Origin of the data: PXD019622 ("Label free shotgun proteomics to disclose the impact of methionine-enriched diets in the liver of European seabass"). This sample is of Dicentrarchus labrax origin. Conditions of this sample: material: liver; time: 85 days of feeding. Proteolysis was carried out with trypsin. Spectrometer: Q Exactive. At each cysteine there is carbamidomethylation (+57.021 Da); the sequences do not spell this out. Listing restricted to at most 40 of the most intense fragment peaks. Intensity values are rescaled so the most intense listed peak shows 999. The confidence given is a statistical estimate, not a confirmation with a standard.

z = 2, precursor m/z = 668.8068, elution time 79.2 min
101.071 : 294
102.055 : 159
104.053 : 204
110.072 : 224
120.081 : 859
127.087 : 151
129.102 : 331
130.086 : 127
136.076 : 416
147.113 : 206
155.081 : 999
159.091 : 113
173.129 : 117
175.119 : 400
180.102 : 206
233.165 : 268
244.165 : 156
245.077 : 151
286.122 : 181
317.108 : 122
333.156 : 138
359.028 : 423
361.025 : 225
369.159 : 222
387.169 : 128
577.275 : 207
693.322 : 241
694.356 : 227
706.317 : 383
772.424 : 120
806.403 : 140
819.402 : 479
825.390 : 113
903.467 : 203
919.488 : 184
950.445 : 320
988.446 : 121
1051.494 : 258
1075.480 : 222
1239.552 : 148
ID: PGMTMIEICER [99%]
Elemental formula: C54H93N15O18S3
Calculated monoisotopic mass: 1335.5985 Da
Precursor error: +0.4 ppm
Explained intensity: 42%
Protein: Methionine aminopeptidase 2 (METAP2, A0A8C4IL19)
Position in protein: 186-196
Ions assigned: [(175.119, "y1"), (577.275, "y4"), (706.317, "y5"), (819.402, "y6"), (950.445, "y7"), (1051.494, "y8"), (1239.552, "y10"), (155.081, "b2"), (286.122, "b3"), (387.169, "b4"), (369.159, "b4-H2O"), (127.087, "a2"), (102.055, "imm. E"), (104.053, "imm. M")]